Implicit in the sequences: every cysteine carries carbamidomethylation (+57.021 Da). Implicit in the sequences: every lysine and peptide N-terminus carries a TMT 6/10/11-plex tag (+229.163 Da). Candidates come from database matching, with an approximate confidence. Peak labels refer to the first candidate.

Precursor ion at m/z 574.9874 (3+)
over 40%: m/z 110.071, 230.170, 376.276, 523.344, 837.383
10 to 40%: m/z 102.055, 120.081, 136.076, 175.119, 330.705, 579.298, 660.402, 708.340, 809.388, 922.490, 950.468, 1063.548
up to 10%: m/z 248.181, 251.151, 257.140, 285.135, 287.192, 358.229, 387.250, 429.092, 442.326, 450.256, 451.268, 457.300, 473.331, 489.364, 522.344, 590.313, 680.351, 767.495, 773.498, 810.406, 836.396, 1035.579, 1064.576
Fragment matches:
376.276: y1
523.344: y2
660.402: y3
330.705: y3++
387.250: y4++
287.192: b1
450.256: b2
579.298: b3
708.340: b4
837.383: b5
950.468: b6
1063.548: b7
809.388: a5
251.151: internal LH
257.140: internal HF-CO
285.135: internal HF
102.055: immonium E
110.071: immonium H
120.081: immonium F
136.076: immonium Y
230.170: whole tag
Rank 1: GYEEEILHFK
Assignment confidence: 0.99
PTMs: only the fixed ones | Elemental formula: C75[13C]8H125N15[15N]2O22 | Theoretical neutral mass: 1721.9394 Da | Mass error: +0.6 ppm | From protein: DNA repair protein RAD50 (Rad50, Q9JIL8) | Observed mass: 1721.940 Da

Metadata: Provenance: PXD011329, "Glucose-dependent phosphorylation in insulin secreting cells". organism=Rattus norvegicus. The sample: strain: INS-1E; material: cell lysate; medium: Krebs-Ringer bicarbonate HEPES buffer; multiplexed conditions: high glucose 16.7 mM and low glucose 2.5 mM at 5, 30 and 60 min. Peptides were generated by digestion with trypsin. MS/MS acquired on LTQ Orbitrap Elite.